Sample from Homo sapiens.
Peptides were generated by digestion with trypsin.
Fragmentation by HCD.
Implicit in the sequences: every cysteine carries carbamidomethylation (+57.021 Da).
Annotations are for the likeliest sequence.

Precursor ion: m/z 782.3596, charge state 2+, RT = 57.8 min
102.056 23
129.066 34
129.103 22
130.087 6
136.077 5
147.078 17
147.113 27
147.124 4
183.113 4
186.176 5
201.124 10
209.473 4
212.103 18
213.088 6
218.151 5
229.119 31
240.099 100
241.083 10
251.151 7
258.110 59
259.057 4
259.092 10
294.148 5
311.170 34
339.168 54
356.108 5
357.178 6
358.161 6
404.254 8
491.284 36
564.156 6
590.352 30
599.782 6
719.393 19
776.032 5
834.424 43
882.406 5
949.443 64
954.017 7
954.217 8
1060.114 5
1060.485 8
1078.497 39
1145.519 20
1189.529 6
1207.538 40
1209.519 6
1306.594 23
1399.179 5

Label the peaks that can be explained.
147.113 [y1+ +K] | 404.254 [y4+ +SGL] | 491.284 [y5+ +S] | 590.352 [y6+ +V] | 719.393 [y7+ +E] | 834.424 [y8+ +N[Deamidated]] | 949.443 [y9+ +D] | 1078.497 [y10+ +E] | 1207.538 [y11+ +E] | 1306.594 [y12+ +V] | 258.110 [b2+ +EQ] | 357.178 [b3+ +V] | 129.103 [y1-H2O+] | 130.087 [y1-NH3+] | 1060.485 [y10-H2O+] | 1189.529 [y11-H2O+] | 240.099 [b2-H2O+] | 241.083 [b2-NH3+] | 339.168 [b3-H2O+] | 102.056 [a1+] | 201.124 [int. VE-CO] | 229.119 [int. VE] | 259.092 [int. EE] | 358.161 [int. VEE]

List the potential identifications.
EQVEEDN[Deamidated]EVSSGLK, probability 99%

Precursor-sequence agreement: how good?
Since the calculated m/z is 782.3547, the error works out to +6.3 ppm.

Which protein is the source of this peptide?
Golgin subfamily B member 1 (GOLGB1, Q14789), residues 947 to 960.